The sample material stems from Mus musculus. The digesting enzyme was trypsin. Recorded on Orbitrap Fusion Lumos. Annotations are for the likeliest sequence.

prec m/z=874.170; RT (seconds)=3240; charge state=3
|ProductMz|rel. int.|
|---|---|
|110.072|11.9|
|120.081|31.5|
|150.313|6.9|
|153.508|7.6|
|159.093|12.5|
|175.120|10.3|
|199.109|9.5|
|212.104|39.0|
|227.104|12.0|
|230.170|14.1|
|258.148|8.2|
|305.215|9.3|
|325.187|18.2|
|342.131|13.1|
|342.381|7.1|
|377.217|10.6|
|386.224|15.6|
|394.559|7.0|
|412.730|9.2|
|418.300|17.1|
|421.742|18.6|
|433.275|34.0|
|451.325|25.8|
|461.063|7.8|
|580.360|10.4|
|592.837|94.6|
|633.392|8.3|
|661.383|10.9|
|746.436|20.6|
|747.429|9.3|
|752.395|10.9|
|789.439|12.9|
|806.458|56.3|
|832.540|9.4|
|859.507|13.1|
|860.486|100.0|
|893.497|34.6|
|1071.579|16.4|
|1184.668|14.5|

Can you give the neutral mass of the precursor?
Taking the proton mass 1.00728 off the m/z and then multiplying by 3 gives 2619.488 Da.

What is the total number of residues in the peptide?
Residues: 19.

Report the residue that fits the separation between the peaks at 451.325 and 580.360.
Gap 129.035: glutamate (E), residue mass 129.043.

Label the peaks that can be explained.
451.325,y_1
580.360,y_2
806.458,y_4
893.497,y_5
433.275,b_1
789.439,b_5
860.486,b_6
1071.579,b_8
1184.668,b_9
199.109,int. PE-CO
212.104,int. PN
227.104,int. PE
258.148,int. AVS
325.187,int. PNL
120.081,imm(F)
305.215,cleaved tag

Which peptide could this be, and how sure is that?
(+304.21)-QPGTTAPNLIFLAVSPEEK(+304.21) (confident, 99%)